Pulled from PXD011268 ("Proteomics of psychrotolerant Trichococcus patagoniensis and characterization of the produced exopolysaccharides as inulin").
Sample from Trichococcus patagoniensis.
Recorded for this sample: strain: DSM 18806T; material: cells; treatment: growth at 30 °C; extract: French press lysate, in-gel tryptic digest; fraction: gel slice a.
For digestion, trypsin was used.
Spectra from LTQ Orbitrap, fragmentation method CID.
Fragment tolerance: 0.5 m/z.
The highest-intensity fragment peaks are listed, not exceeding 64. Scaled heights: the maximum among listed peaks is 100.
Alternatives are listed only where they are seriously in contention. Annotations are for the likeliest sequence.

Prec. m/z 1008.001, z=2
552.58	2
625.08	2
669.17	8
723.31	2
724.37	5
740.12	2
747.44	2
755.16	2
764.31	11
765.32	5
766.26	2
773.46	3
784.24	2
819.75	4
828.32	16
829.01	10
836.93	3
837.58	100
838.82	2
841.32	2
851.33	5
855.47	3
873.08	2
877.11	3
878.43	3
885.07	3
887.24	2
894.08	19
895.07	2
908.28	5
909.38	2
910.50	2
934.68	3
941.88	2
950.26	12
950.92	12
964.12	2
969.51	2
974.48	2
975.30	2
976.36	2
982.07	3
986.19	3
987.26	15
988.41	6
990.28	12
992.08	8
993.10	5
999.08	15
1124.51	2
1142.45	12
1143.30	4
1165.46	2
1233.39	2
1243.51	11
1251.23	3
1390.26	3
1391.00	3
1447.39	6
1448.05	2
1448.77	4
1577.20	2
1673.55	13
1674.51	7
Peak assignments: [(764.31, "y7"), (851.33, "y8 +S"), (908.28, "y9 +G"), (1142.45, "y11 +HP"), (1243.51, "y12 +T"), (724.37, "y14++ +GF"), (1673.55, "y16 +PE"), (837.58, "y16++"), (894.08, "y17++ +L"), (950.26, "y18++ +L"), (1124.51, "y11-H2O"), (828.32, "y16-H2O++"), (855.47, "b8-H2O"), (1233.39, "b12-H2O"), (999.08, "precursor-H2O++"), (765.32, "y7 M+1"), (909.38, "y9 M+1"), (1143.30, "y11 M+1"), (1674.51, "y16 M+1")]
Candidate: DLLPEGFTHPGSPNGTFTK
Certainty: 0.99
Modifications: none | Elemental formula: C91H135N23O29 | Calculated mass: 2013.9796 Da | Protein: Isoleucine--tRNA ligase (ileS, A0A2T5IR36) | Position in protein: 500-518 | Residues the ladder does not order: P4-E5, G6-F7, H9-P10, P13-K19